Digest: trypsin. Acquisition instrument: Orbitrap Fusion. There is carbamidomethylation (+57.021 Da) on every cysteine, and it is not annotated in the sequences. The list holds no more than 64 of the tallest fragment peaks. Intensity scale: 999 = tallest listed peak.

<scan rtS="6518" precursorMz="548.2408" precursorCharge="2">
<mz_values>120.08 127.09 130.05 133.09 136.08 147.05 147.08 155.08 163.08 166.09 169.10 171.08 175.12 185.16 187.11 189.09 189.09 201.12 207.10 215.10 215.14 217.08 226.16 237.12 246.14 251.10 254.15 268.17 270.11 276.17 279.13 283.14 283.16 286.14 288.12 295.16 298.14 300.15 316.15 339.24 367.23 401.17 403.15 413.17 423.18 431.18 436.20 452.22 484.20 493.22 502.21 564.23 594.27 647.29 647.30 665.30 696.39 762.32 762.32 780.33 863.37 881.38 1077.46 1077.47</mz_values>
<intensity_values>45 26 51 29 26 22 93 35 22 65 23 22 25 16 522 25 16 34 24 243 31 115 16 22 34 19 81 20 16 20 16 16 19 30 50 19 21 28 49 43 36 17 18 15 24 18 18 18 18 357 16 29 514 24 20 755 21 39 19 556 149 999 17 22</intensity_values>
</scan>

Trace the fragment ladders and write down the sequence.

Precursor m/z 548.2408, charge 2+, neutral mass 1094.467 Da.

y ions read from the C-terminal end; the starting point is water plus a proton (19.018):
y1 175.12: +156.10 = R
y2 276.17: +101.05 = T
y3 436.20: +160.03 = C(+57.02)
y4 493.22: +57.02 = G
y5 594.27: +101.05 = T
y6 665.30: +71.03 = A
y7 780.33: +115.03 = D
y8 881.38: +101.05 = T
From the final y ion to the whole peptide (MH+): 214.09 = a gap that may be D + V (this step gives no order)

b series, read from the N-terminus, beginning at a proton (1.007):
b2 215.10: +214.09 = a gap that may be D + V (this step gives no order)
b3 316.15: +101.05 = T
b4 431.18: +115.03 = D
b5 502.21: +71.03 = A

These steps get as far as [214.09 Da]TDATGCTR, leaving the gaps open.

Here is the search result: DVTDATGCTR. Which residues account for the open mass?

214.09 Da is DV, whose residues add up to 214.095.
The whole peptide comes to 1094.466 Da, against 1094.467 measured.

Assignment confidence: 0.99
Fragment matches: y1 at 175.12; y2 at 276.17; y3 at 436.20; y4 at 493.22; y5 at 594.27; y6 at 665.30; y7 at 780.33; y8 at 881.38; b2 at 215.10; b3 at 316.15; b4 at 431.18; b5 at 502.21; y6-H2O at 647.30; y7-H2O at 762.32; y8-H2O at 863.37; b3-H2O at 298.14; b4-H2O at 413.17; b5-H2O at 484.20; a2 at 187.11; int(TD-CO) at 189.09; int(VT) at 201.12; int(TD) at 217.08; int(TDA-H2O) at 270.11; int(TDA) at 288.12